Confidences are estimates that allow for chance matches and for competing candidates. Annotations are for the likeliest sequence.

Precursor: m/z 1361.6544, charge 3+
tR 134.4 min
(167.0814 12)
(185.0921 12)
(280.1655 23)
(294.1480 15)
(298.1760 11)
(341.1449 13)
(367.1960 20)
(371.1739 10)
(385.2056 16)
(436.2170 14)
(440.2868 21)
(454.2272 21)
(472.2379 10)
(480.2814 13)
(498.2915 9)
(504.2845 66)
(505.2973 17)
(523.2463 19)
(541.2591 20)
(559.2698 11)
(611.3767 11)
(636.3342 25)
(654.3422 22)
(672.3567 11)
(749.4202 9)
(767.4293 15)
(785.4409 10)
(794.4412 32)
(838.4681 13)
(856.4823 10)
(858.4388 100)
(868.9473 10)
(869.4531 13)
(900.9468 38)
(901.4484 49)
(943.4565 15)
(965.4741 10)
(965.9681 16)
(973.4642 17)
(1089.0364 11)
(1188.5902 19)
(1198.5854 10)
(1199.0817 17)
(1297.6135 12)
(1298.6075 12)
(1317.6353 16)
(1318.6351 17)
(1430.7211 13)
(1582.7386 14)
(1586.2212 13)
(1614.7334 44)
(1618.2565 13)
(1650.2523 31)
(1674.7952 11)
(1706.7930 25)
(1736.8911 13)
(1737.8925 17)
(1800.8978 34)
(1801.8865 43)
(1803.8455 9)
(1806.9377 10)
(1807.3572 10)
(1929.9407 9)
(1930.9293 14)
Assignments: y2 +M[Oxidation]K 294.15, y4 +PI 504.28, y7 +PQE 858.44, y8 +D 973.46, y10 +SK 1188.59, y11 +E 1317.64, y12 +I 1430.72, y15 +PC[Carbamidomethyl]I 1800.90, y15^2+ 900.95, y16 +E 1929.94, y16^2+ 965.47, y20^2+ 1198.59, b5 472.24, b6 +S 559.27, b7 +I 672.36, b8 +L 785.44, b9 +A 856.48, y4-CH4SO 440.29, y7-CH4SO 794.44, y15-CH4SO 1736.89, y15-CH4SO^2+ 868.95, b4-H2O 341.14, b5-H2O 454.23, b6-H2O 541.26, b7-H2O 654.34, b8-H2O 767.43, b9-H2O 838.47, internal-SP-H2O 167.08, internal-SP 185.09, internal-PSL-H2O 280.17, internal-PSL 298.18, internal-PC[Carbamidomethyl]I 371.17, internal-SPSL 385.21, internal-PSLSI 498.29, internal-PSLSIL 611.38, y15-CH4SO^2+ isotope 869.45, y15^2+ isotope 901.45, y16^2+ isotope 965.97, y20^2+ isotope 1199.08, y11 isotope 1318.64, y15-CH4SO isotope 1737.89, y15 isotope 1801.89, y16 isotope 1930.93
Proposed sequence: SSPSLSILAGGQC[Carbamidomethyl]NESVGYFVEPC[Carbamidomethyl]IIESKDPQEPIM[Oxidation]K - fairly confident, 90%
Mods: carbamidomethylation on C13, carbamidomethylation on C24 and oxidation on M36
Chemical formula: C176H280N44O61S3
Calculated mass: 4081.9323 Da
Error: +2.2 ppm
Backbone bonds with an ion: 15 of 36
Neutral mass: 4081.941 Da

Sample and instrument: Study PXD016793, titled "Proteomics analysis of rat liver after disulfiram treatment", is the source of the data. The sample analysed here came from Rattus norvegicus. Peptides were produced with trypsin as the protease. Acquisition details: instrument Q Exactive, fragmentation HCD.